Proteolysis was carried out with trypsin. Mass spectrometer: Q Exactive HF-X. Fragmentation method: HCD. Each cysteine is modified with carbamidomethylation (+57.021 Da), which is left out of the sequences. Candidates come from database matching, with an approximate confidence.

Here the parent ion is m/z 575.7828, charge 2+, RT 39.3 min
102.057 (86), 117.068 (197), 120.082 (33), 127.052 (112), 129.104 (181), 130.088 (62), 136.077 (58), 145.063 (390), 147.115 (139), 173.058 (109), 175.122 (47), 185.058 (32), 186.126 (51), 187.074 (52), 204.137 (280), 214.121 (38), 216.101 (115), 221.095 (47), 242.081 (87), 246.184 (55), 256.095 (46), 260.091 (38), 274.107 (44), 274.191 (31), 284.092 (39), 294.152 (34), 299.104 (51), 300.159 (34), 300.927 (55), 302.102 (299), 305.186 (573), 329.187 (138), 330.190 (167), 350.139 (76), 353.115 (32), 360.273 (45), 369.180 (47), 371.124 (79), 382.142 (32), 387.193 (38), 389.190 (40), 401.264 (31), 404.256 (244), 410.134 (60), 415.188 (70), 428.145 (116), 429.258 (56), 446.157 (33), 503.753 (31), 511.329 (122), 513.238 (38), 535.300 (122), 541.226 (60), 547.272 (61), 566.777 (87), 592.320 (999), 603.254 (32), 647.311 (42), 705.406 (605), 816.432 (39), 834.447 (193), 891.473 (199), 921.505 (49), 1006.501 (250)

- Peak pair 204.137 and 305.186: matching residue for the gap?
  Gap 101.049: threonine (T), residue mass 101.048.

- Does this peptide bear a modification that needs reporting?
  Yes. Modification list: deamidation on N3.

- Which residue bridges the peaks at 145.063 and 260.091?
  They sit 115.028 apart, and that matches asparagine (N) with deamidation (residue mass 115.027).

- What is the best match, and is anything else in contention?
  GSN(deam)GELGMVTGK - high

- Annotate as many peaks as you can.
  [(102.06, "E immonium"), (117.07, "a2"), (127.05, "b2-H2O"), (129.10, "y1-H2O"), (130.09, "y1-NH3"), (145.06, "b2"), (147.12, "y1"), (173.06, "N(deam)G internal"), (186.13, "y2-H2O"), (187.07, "GE internal"), (204.14, "y2"), (242.08, "b3-H2O"), (260.09, "b3"), (284.09, "N(deam)GE-H2O internal"), (299.10, "b4-H2O"), (300.16, "GEL internal"), (302.10, "N(deam)GE internal"), (305.19, "y3"), (389.19, "GMVT internal"), (404.26, "y4"), (415.19, "N(deam)GEL internal"), (428.15, "b5-H2O"), (446.16, "b5"), (503.75, "y10++"), (535.30, "y5"), (547.27, "y11++"), (566.78, "parent-H2O++"), (592.32, "y6"), (705.41, "y7"), (816.43, "y8-H2O"), (834.45, "y8"), (891.47, "y9"), (1006.50, "y10")]

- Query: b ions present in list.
  b2, b3 and b5.